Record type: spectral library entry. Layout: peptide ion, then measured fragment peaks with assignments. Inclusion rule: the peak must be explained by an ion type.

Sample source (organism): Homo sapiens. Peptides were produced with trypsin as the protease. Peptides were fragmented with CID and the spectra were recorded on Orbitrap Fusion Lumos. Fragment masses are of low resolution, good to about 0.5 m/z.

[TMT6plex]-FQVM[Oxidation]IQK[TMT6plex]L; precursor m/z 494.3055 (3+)
365.83 283 y4++
376.30 999 b4++
432.85 405 b5++
439.31 129 y5++
489.36 362 y2
490.30 38 y2 M+1
505.23 70 b2
599.36 74 y3-H2O
604.33 331 b3
617.40 438 y3
618.36 52 y3 M+1
675.47 166 b7++
730.41 306 y4
731.46 31 y4 M+1
751.33 661 b4
752.33 115 b4 M+1
864.42 84 b5
Est. probability: 0.99

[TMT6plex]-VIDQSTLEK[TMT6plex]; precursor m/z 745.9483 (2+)
301.22 87 a1
329.21 221 b1
376.24 220 y1
414.32 35 a2
442.35 104 b2
505.28 145 y2
557.32 999 b3
558.30 54 b3 M+1
618.39 88 y3
668.49 51 b4-NH3
685.40 165 b4
701.38 56 y4-H2O
719.31 156 y4
736.96 406 precursor-H2O++
772.38 88 b5
806.50 171 y5
873.40 99 b6
916.48 177 y6-H2O
917.48 235 y6-NH3
934.47 758 y6
935.48 62 y6 M+1
986.51 123 b7
1049.51 298 y7
1115.57 325 b8
1162.59 394 y8
1163.60 42 y8 M+1
Est. probability: 0.99

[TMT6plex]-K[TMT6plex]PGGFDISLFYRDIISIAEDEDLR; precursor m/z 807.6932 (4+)
288.30 277 y2
530.81 347 b6++
532.34 137 y4
587.44 133 b1
652.57 271 b13+++
756.95 204 b16+++
798.73 125 b4
818.26 150 b18+++
829.47 344 y7-H2O
847.44 102 y7
861.50 210 b19+++
899.67 393 b20+++
978.50 460 b13++
981.14 999 b22+++
1034.84 154 b14++
1047.52 123 y9
1084.81 314 y18++
1091.28 359 b15++
1134.88 252 b16++
1182.41 102 b17-H2O++
1321.52 218 y23++
Est. probability: 0.99

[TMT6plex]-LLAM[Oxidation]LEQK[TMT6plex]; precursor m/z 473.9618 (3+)
315.21 25 a1
337.67 132 b4++
343.26 41 b1
373.74 124 y4++
376.26 283 y1
377.22 52 y1 M+1
394.27 297 b5++
458.79 999 b6++
467.97 87 precursor-H2O+++
487.32 43 y2-NH3
504.30 694 y2
505.29 68 y2 M+1
522.84 82 b7++
527.40 64 b3
633.32 107 y3
674.34 352 b4
675.40 61 b4 M+1
746.50 28 y4
787.46 131 b5
788.45 76 b5 M+1
916.48 46 b6
Est. probability: 0.99